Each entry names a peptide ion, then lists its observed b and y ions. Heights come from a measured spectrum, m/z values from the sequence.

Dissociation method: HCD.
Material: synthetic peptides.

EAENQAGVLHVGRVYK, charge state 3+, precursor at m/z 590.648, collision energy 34
147.113 (34.0) <y1>; 201.087 (31.0) <b2>; 310.176 (17.0) <y2>; 330.130 (3.0) <b3>; 409.245 (5.0) <y3>; 429.751 (57.0) <y7 2+>;
444.173 (3.0) <b4>; 486.293 (39.0) <y8 2+>; 535.827 (19.0) <y9 2+>; 564.338 (91.0) <y10 2+>; 565.346 (17.0) <y4>; 599.856 (100.0) <y11 2+>;
603.299 (2.0) <b12 2+>; 622.367 (69.0) <y5>; 663.886 (18.0) <y12 2+>; 720.907 (39.0) <y13 2+>; 721.436 (95.0) <y6>; 785.428 (26.0) <y14 2+>;
812.416 (6.0) <b15 2+>; 820.947 (7.0) <y15 2+>; 858.494 (69.0) <y7>; 971.578 (35.0) <y8>; 1070.647 (7.0) <y9>; 1127.668 (19.0) <y10>;
1198.705 (12.0) <y11>

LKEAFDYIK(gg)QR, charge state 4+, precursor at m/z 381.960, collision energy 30
175.119 (22.0) <y1>; 242.186 (9.0) <b2>; 273.161 (10.0) <y3 2+>; 295.171 (2.0) <b5 2+>; 303.178 (62.0) <y2>; 329.703 (18.0) <y4 2+>;
352.684 (5.0) <b6 2+>; 371.229 (8.0) <b3>; 411.235 (6.0) <y5 2+>; 442.266 (12.0) <b4>; 468.749 (1.0) <y6 2+>; 545.315 (100.0) <y3>;
589.334 (4.0) <b5>; 658.399 (33.0) <y4>; 704.361 (12.0) <b6>; 821.463 (3.0) <y5>; 867.425 (5.0) <b7>; 936.490 (1.0) <y6>

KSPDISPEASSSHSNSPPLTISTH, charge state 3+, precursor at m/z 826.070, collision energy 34
156.077 (100.0) <y1>; 157.097 (7.0) <b3 2+>; 216.134 (14.0) <b2>; 257.124 (32.0) <y2>; 313.187 (1.0) <b3>; 344.156 (46.0) <y3>;
384.716 (1.0) <y7 2+>; 428.214 (8.0) <b4>; 433.243 (5.0) <y8 2+>; 457.241 (13.0) <y4>; 463.235 (1.0) <b9 2+>; 541.298 (5.0) <b5>;
558.288 (16.0) <y5>; 628.330 (6.0) <b6>; 645.826 (3.0) <y12 2+>; 662.312 (3.0) <b13 2+>; 671.372 (3.0) <y6>; 689.341 (1.0) <y13 2+>;
705.828 (3.0) <b14 2+>; 762.850 (2.0) <b15 2+>; 768.425 (13.0) <y7>; 776.374 (2.0) <y15 2+>; 806.366 (9.0) <b16 2+>; 811.892 (5.0) <y16 2+>;
854.425 (3.0) <b8>; 854.892 (3.0) <b17 2+>; 865.478 (42.0) <y8>; 876.413 (2.0) <y17 2+>; 903.419 (2.0) <b18 2+>; 924.940 (16.0) <y18 2+>;
925.463 (14.0) <b9>; 952.510 (7.0) <y9>; 959.961 (6.0) <b19 2+>; 968.456 (14.0) <y19 2+>; 1010.485 (1.0) <b20 2+>; 1024.998 (3.0) <y20 2+>;
1066.553 (6.0) <y10>; 1082.511 (3.0) <y21 2+>; 1099.527 (1.0) <b11>; 1131.038 (3.0) <y22 2+>; 1153.585 (9.0) <y11>; 1174.554 (2.0) <y23 2+>;
1186.559 (4.0) <b12>; 1290.644 (1.0) <y12>

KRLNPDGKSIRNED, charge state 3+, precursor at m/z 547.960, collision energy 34
134.045 (8.0) <y1>; 256.669 (1.0) <b4 2+>; 285.203 (4.0) <b2>; 305.195 (6.0) <b5 2+>; 362.709 (27.0) <b6 2+>; 367.177 (1.0) <y6 2+>;
377.130 (1.0) <y3>; 391.219 (5.0) <b7 2+>; 398.287 (2.0) <b3>; 431.225 (12.0) <y7 2+>; 455.267 (37.0) <b8 2+>; 459.736 (100.0) <y8 2+>;
498.783 (12.0) <b9 2+>; 512.330 (29.0) <b4>; 517.249 (2.0) <y9 2+>; 533.231 (13.0) <y4>; 555.325 (3.0) <b10 2+>; 565.775 (11.0) <y10 2+>;
609.383 (1.0) <b5>; 633.375 (3.0) <b11 2+>; 646.315 (18.0) <y5>; 679.339 (2.0) <y12 2+>; 690.397 (3.0) <b12 2+>; 724.410 (67.0) <b6>;
733.348 (88.0) <y6>; 754.918 (2.0) <b13 2+>; 781.432 (14.0) <b7>; 861.442 (4.0) <y7>; 909.526 (2.0) <b8>; 918.464 (11.0) <y8>;
1033.491 (3.0) <y9>

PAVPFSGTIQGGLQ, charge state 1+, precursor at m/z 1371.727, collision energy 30
147.076 (13.0) <y1>; 169.097 (14.0) <b2>; 268.166 (22.0) <b3>; 365.218 (9.0) <b4>; 374.203 (10.0) <y4>; 502.262 (28.0) <y5>;
512.287 (11.0) <b5>; 599.319 (11.0) <b6>; 615.346 (7.0) <y6>; 656.340 (7.0) <b7>; 757.388 (22.0) <b8>; 773.415 (6.0) <y8>;
860.447 (12.0) <y9>; 870.472 (21.0) <b9>; 998.531 (18.0) <b10>; 1055.552 (4.0) <b11>; 1104.568 (100.0) <y11>; 1112.573 (9.0) <b12>;
1203.637 (7.0) <y12>; 1225.658 (15.0) <b13>

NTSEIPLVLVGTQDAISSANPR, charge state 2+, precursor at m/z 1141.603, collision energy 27
175.119 (5.0) <y1>; 216.098 (25.0) <b2>; 272.172 (16.0) <y2>; 386.215 (9.0) <y3>; 432.173 (70.0) <b4>; 544.284 (9.0) <y5>;
545.257 (42.0) <b5>; 631.316 (29.0) <y6>; 642.309 (7.0) <b6>; 744.400 (7.0) <y7>; 755.393 (9.0) <b7>; 815.437 (13.0) <y8>;
854.462 (33.0) <b8>; 869.478 (32.0) <y17 2+>; 926.020 (4.0) <y18 2+>; 930.464 (11.0) <y9>; 967.546 (16.0) <b9>; 1058.522 (14.0) <y10>;
1066.614 (18.0) <b10>; 1159.570 (20.0) <y11>; 1216.592 (92.0) <y12>; 1315.660 (42.0) <y13>; 1428.744 (64.0) <y14>; 1527.812 (16.0) <y15>;
1737.949 (99.0) <y17>; 1738.922 (100.0) <b17>; 1851.033 (4.0) <y18>

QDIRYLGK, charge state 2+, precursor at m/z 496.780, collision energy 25
147.113 (30.0) <y1>; 204.134 (67.0) <y2>; 244.093 (30.0) <b2>; 317.218 (9.0) <y3>; 338.674 (2.0) <b5 2+>; 357.177 (1.0) <b3>;
375.237 (100.0) <y6 2+>; 423.727 (24.0) <b7 2+>; 432.751 (8.0) <y7 2+>; 480.282 (10.0) <y4>; 513.278 (2.0) <b4>; 636.383 (13.0) <y5>;
676.341 (8.0) <b5>; 749.467 (61.0) <y6>; 789.425 (56.0) <b6>; 846.447 (45.0) <b7>; 864.494 (34.0) <y7>

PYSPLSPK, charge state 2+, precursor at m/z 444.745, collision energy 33
147.113 (22.0) <y1>; 244.166 (100.0) <y2>; 261.123 (39.0) <b2>; 271.171 (4.0) <y5 2+>; 331.198 (52.0) <y3>; 348.155 (21.0) <b3>;
444.282 (15.0) <y4>; 541.334 (64.0) <y5>; 558.292 (3.0) <b5>; 628.366 (96.0) <y6>; 645.324 (4.0) <b6>; 791.430 (74.0) <y7>

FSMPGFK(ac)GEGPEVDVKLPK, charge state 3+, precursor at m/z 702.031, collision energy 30
147.113 (4.0) <y1>; 235.108 (27.0) <b2>; 244.166 (35.0) <y2>; 292.710 (3.0) <y5 2+>; 357.250 (11.0) <y3>; 399.758 (3.0) <y7 2+>;
485.345 (6.0) <y4>; 512.805 (9.0) <y9 2+>; 541.316 (8.0) <y10 2+>; 584.413 (8.0) <y5>; 634.348 (5.0) <y12 2+>; 699.440 (12.0) <y6>;
719.401 (9.0) <y13 2+>; 792.935 (4.0) <y14 2+>; 798.508 (8.0) <y7>; 821.446 (7.0) <y15 2+>; 869.972 (100.0) <y16 2+>; 927.551 (4.0) <y8>;
935.493 (10.0) <y17 2+>; 979.009 (4.0) <y18 2+>; 979.490 (5.0) <b18 2+>; 1024.604 (7.0) <y9>; 1081.625 (10.0) <y10>; 1210.668 (2.0) <y11>;
1267.689 (8.0) <y12>

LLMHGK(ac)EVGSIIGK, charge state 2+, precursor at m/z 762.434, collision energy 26
147.113 (21.0) <y1>; 204.134 (57.0) <y2>; 227.175 (25.0) <b2>; 317.218 (45.0) <y3>; 495.275 (20.0) <b4>; 517.334 (5.0) <y5>;
547.787 (7.0) <b10 2+>; 583.830 (100.0) <y11 2+>; 649.350 (82.0) <y12 2+>; 673.424 (15.0) <y7>; 705.892 (25.0) <y13 2+>; 722.402 (16.0) <b6>;
802.467 (8.0) <y8>; 851.444 (18.0) <b7>; 950.513 (19.0) <b8>; 972.572 (6.0) <y9>; 1007.534 (6.0) <b9>; 1029.594 (66.0) <y10>;
1094.566 (25.0) <b10>; 1166.653 (25.0) <y11>; 1207.650 (36.0) <b11>; 1297.693 (7.0) <y12>; 1320.734 (48.0) <b12>; 1377.756 (7.0) <b13>

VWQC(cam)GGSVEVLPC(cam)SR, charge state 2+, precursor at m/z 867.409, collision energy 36
175.119 (9.0) <y1>; 262.151 (6.0) <y2>; 286.155 (31.0) <b2>; 414.214 (9.0) <b3>; 422.182 (5.0) <y3>; 519.234 (100.0) <y4>;
574.244 (1.0) <b4>; 632.318 (38.0) <y5>; 688.287 (1.0) <b6>; 731.387 (25.0) <y6>; 860.429 (34.0) <y7>; 959.498 (21.0) <y8>;
1046.530 (11.0) <y9>; 1103.551 (17.0) <y10>; 1160.573 (42.0) <y11>; 1320.604 (41.0) <y12>; 1448.662 (9.0) <y13>

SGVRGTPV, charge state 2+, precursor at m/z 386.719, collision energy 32
118.086 (1.0) <y1>; 145.061 (4.0) <b2>; 215.139 (79.0) <y2>; 244.129 (2.0) <b3>; 279.653 (3.0) <b6 2+>; 328.180 (7.0) <b7 2+>;
400.230 (8.0) <b4>; 457.252 (6.0) <b5>; 529.309 (5.0) <y5>; 558.299 (100.0) <b6>; 628.378 (6.0) <y6>; 685.399 (6.0) <y7>

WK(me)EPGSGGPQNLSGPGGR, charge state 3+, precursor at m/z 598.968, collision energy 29
175.119 (1.0) <y1>; 193.611 (4.0) <y4 2+>; 329.197 (3.0) <b2>; 386.215 (11.0) <y4>; 407.198 (5.0) <b8 2+>; 443.236 (40.0) <y5>;
455.725 (4.0) <b9 2+>; 458.240 (11.0) <b3>; 491.757 (11.0) <y10 2+>; 519.754 (11.0) <b10 2+>; 520.268 (8.0) <y11 2+>; 530.268 (100.0) <y6>;
576.775 (21.0) <b11 2+>; 612.314 (3.0) <b5>; 633.317 (19.0) <b12 2+>; 643.352 (22.0) <y7>; 669.331 (5.0) <y15 2+>; 699.346 (4.0) <b6>;
756.367 (7.0) <b7>; 757.395 (33.0) <y8>; 813.389 (25.0) <b8>; 885.454 (5.0) <y9>; 1038.500 (6.0) <b10>; 1039.528 (5.0) <y11>;
1152.543 (5.0) <b11>

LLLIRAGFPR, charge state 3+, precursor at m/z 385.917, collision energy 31
175.119 (9.0) <y1>; 227.175 (7.0) <b2>; 272.172 (6.0) <y2>; 352.204 (2.0) <y6 2+>; 408.746 (12.0) <y7 2+>; 465.288 (100.0) <y8 2+>;
476.262 (2.0) <y4>; 521.830 (62.0) <y9 2+>; 547.299 (5.0) <y5>